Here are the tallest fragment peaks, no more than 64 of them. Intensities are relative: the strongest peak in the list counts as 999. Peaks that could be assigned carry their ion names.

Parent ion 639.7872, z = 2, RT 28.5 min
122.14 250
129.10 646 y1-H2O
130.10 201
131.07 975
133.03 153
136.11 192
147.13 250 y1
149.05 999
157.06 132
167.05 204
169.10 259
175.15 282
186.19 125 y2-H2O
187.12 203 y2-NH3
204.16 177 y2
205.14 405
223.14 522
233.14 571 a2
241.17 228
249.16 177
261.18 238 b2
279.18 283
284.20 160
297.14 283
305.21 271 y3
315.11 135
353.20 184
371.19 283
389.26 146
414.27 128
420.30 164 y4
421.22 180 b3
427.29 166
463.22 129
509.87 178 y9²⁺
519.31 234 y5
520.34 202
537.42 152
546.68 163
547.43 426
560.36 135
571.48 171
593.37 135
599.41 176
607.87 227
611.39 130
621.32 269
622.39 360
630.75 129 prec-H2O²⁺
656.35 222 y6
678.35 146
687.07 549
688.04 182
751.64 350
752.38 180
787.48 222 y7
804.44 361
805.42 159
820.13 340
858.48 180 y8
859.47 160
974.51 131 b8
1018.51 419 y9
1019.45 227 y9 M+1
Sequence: M[Oxidation]LC[Carbamidomethyl]AMHVDTGK - 99%
Modified residues: oxidation on M1 and carbamidomethylation on C3
Formula: C51H87N15O17S3
Precursor error: +2.5 ppm
Cleavages seen: 9 of 10
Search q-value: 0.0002
Precursor neutral mass: 1277.560 Da
Order not shown by the fragments: M1-L2

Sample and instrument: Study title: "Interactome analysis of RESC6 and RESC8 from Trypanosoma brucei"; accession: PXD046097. Derived from Trypanosoma brucei. The study asks how the organizer protein RESC14 shapes protein interactions within the RNA editing substrate binding complex in Trypanosoma brucei mitochondria. RESC6 and RESC8 were TurboID-tagged in a RESC14 RNAi background, biotinylated mitochondrial proteins were pulled down with streptavidin, and the parental 29-13 cells served as the negative control. Sample details: strain: procyclic form 29-13; material: mitochondrial extract; extract: streptavidin pulldown of biotinylated proteins; genotype: RESC6-TurboID, RESC14 RNAi. Proteins were digested with trypsin. Instrument: Orbitrap Fusion Lumos, HCD. Expect fragment mass errors of up to 0.5 m/z.